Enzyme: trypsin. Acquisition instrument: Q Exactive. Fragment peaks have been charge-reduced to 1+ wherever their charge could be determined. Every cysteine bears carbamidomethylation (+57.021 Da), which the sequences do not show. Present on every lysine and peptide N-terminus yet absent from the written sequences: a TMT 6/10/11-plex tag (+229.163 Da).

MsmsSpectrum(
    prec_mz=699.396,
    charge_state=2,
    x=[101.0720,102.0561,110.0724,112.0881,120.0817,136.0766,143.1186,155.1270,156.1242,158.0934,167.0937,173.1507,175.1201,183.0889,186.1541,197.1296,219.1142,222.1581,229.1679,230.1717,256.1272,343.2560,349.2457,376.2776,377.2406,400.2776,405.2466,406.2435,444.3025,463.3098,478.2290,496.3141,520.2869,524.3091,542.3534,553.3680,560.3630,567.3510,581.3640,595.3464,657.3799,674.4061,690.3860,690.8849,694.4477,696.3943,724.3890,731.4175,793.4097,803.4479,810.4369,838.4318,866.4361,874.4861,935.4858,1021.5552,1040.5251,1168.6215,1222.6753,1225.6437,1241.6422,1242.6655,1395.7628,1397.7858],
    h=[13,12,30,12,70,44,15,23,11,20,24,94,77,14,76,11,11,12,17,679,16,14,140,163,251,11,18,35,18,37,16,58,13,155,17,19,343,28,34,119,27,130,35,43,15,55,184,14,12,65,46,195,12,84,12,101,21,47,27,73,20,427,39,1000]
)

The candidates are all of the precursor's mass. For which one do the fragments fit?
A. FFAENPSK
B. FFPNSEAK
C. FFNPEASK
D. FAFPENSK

Option A, FFAENPSK. Count the b and y ions that match: 13 for A, 5 for B, 7 for C and 7 for D.

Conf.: very high, 99%
Interpreted peaks: 102.06 (E immonium) | 120.08 (F immonium) | 219.11 (internal FA) | 230.17 (whole tag) | 349.25 (a1) | 376.28 (y1) | 377.24 (b1) | 463.31 (y2) | 496.31 (a2) | 524.31 (b2) | 542.35 (y3-H2O) | 560.36 (y3) | 567.35 (a3) | 595.35 (b3) | 657.38 (y4-NH3) | 674.41 (y4) | 690.39 (precursor-H2O^2+) | 690.88 (precursor-NH3^2+) | 696.39 (a4) | 724.39 (b4) | 803.45 (y5) | 810.44 (a5) | 838.43 (b5) | 874.49 (y6) | 935.49 (b6) | 1021.56 (y7) | 1397.79 (precursor)